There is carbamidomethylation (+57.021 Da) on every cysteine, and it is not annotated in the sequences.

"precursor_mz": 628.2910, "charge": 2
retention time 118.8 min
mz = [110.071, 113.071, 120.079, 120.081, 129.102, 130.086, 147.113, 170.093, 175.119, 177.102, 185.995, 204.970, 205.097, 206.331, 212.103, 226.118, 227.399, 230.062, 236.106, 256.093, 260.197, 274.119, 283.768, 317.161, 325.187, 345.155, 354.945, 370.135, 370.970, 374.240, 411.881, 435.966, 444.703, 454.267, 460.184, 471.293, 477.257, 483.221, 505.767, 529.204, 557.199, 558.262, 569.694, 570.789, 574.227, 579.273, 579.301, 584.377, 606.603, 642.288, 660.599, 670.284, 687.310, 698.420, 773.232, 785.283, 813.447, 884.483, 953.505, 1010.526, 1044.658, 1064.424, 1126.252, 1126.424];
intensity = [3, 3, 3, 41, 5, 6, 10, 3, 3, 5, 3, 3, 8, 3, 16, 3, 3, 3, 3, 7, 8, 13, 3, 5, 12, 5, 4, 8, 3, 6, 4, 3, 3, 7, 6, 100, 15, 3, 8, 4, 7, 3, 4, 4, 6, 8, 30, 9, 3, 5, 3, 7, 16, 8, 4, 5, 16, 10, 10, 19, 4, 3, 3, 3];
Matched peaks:
ion	m/z
y1	147.113
y2	260.197
y3	374.240
y4	471.293
y5	584.377
y6	698.420
y7	813.447
y8	884.483
b2	205.097
b7	785.283
y1-H2O	129.102
y1-NH3	130.086
y4-NH3	454.267
y9-H3PO4	953.505
y9-H3PO4++	477.257
y10-H3PO4	1010.526
y10-H3PO4++	505.767
b3-H3PO4	274.119
b4-H3PO4	345.155
b5-H3PO4	460.184
b6-H3PO4	574.227
b7-H3PO4	687.310
a2	177.102
precursor-H3PO4++	579.301
PN internal	212.103
NIP internal	325.187
imm(F)	120.081
Candidate peptides:
1. FGS(+79.97)ADNIPNLK 99%
Mods: phosphorylation on S3
Elemental formula: C52H83N14O20P
Theoretical neutral mass: 1254.5646 Da
Error: +2.3 ppm
Backbone bonds with an ion: 9 of 10
Protein: Transmembrane and coiled-coil domains protein 1 (Tmcc1, Q69ZZ6)
Position in protein: 376-386
Organism: Mus musculus
Neutral mass: 1254.567 Da

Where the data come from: Derived from Mus musculus. Sample conditions: material: cerebellar neural progenitor cells (primary culture); extract: phosphopeptides. Digestion was done with trypsin. The measurements were made on LTQ Orbitrap Elite.